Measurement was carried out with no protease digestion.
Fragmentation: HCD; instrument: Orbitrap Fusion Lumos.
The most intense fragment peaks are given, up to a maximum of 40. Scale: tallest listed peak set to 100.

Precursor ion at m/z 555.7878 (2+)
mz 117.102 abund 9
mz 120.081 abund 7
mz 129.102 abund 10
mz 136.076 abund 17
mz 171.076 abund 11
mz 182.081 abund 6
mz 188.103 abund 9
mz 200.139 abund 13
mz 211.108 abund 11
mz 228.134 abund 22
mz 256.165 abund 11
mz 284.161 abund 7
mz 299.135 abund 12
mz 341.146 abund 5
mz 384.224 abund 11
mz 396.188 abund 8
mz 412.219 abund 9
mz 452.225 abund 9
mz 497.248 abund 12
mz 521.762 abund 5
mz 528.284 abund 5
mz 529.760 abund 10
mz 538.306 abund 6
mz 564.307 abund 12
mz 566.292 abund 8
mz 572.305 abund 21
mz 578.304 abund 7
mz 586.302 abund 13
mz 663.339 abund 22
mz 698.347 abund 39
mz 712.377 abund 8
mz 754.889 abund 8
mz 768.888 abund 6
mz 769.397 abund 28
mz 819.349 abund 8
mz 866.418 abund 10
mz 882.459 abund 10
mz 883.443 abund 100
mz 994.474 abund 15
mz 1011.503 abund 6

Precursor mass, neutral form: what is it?
1109.561 Da, calculated as (m/z − 1.00728) × 2.

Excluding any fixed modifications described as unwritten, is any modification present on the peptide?
No, nothing to report.

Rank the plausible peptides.
- VQNGFIRNY: near certain

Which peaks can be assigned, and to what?
182.081 = y1+ | 452.225 = y3+ | 712.377 = y5+ | 769.397 = y6+ | 883.443 = y7+ | 1011.503 = y8+ | 228.134 = b2+ | 866.418 = y7-NH3+ | 994.474 = y8-NH3+ | 211.108 = b2-NH3+ | 200.139 = a2+ | 120.081 = Imm-F | 136.076 = Imm-Y

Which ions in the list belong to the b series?
b2.

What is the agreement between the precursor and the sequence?
Using the theoretical m/z of 555.7882, one obtains an error of -0.7 ppm.

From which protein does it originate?
Interleukin-6 receptor subunit beta (IL6ST, P40189), residues 546 to 554.

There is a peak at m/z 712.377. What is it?
The peak at m/z 712.377 is the ion y5+, which here means the last 5 residues (FIRNY), charge 1+.